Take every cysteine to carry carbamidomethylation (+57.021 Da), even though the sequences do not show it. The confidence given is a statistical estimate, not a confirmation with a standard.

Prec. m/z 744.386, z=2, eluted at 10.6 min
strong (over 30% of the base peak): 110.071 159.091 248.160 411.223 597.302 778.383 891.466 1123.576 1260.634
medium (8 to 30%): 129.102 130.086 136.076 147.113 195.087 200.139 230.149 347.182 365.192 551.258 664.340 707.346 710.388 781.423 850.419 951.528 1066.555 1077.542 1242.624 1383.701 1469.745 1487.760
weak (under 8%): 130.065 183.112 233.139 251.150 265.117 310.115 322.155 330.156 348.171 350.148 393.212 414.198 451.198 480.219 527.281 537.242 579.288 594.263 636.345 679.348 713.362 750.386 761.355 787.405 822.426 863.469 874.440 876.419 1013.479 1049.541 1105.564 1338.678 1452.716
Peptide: NLHGDGLAIWYTK
Chance of being right: 0.99
Mods: none; Calculated mass: 1486.7569 Da; Explained intensity: 83%; Backbone bonds with an ion: 11 of 12; Residues whose order the peaks leave open: N1-L2
Fragment assignments: 147.11 [y(1)] | 248.16 [y(2)] | 411.22 [y(3)] | 597.30 [y(4)] | 710.39 [y(5)] | 781.42 [y(6)] | 951.53 [y(8)] | 1066.56 [y(9)] | 1123.58 [y(10)] | 1260.63 [y(11)] | 365.19 [b(3)] | 537.24 [b(5)] | 594.26 [b(6)] | 707.35 [b(7)] | 778.38 [b(8)] | 891.47 [b(9)] | 1077.54 [b(10)] | 129.10 [y(1)-H2O] | 130.09 [y(1)-NH3] | 230.15 [y(2)-H2O] | 393.21 [y(3)-H2O] | 579.29 [y(4)-H2O] | 1105.56 [y(10)-H2O] | 1242.62 [y(11)-H2O] | 347.18 [b(3)-H2O] | 761.36 [b(8)-NH3] | 874.44 [b(9)-NH3] | 200.14 [a(2)] | 679.35 [a(7)] | 750.39 [a(8)] | 863.47 [a(9)] | 1487.76 [precursor] | 195.09 [internal HG] | 251.15 [internal LH] | 265.12 [internal YT] | 310.12 [internal HGD] | 322.16 [internal WY-CO] | 350.15 [internal WY] | 451.20 [internal WYT] | 110.07 [immonium H] | 136.08 [immonium Y] | 159.09 [immonium W]

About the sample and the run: Cleavage enzyme: trypsin. MS/MS acquired on Orbitrap Fusion Lumos.